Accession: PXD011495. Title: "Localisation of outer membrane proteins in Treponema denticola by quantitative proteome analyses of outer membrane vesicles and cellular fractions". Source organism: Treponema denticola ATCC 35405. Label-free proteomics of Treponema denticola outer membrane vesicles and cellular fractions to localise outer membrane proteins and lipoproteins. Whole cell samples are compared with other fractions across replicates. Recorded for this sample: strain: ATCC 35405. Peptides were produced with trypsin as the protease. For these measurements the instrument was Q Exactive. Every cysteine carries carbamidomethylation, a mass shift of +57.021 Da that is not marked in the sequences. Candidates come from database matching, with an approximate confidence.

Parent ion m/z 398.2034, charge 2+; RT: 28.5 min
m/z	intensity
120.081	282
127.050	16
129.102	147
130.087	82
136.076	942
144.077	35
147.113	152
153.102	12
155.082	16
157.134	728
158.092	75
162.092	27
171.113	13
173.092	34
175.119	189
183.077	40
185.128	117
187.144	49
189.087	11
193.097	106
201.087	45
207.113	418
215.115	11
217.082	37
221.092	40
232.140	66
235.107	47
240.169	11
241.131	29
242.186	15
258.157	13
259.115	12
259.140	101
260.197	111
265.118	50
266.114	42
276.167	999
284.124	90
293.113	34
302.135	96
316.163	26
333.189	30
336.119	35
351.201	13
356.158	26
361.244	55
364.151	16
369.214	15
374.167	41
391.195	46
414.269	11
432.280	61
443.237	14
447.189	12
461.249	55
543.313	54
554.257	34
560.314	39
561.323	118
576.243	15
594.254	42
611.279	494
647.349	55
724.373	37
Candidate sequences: {"ALGYDTR": "near certain"}
Mods: none
Chemical formula: C34H54N10O12
Bond coverage: 5 of 6
Species: Treponema denticola
Precursor neutral mass: 794.392 Da
Residues whose order the peaks leave open: A1-L2
Peaks accounted for: y2 276.17, imm(Y) 136.08, a2 157.13, y5 611.28, y1 175.12, b2 185.13, internal GY-CO 193.10, y2-NH3 259.14, y1-NH3 158.09, y3 391.20, y5-NH3 594.25, y3-NH3 374.17, internal GY 221.09, internal DT 217.08, internal GYD 336.12, y4 554.26, y2-H2O 258.16, internal LG 171.11, internal DT-CO 189.09